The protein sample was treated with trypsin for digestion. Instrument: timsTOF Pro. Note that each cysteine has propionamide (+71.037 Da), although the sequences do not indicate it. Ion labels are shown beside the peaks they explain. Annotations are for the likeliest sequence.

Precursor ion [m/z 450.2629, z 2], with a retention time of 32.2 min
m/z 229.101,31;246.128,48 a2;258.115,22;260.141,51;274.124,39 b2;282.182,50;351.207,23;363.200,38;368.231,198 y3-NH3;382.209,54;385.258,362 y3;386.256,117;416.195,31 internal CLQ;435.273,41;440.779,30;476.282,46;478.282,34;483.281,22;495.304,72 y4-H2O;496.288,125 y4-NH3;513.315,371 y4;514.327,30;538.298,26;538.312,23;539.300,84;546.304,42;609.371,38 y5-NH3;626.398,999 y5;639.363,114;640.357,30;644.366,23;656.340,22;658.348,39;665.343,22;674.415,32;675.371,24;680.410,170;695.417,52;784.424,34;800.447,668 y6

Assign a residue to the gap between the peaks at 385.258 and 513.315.
Gap: 128.057 | Match: glutamine (Q) | Residue mass: 128.059

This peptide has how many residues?
Peptide length = 7 residues.

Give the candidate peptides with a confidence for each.
VCLQPIR (confidence 99%)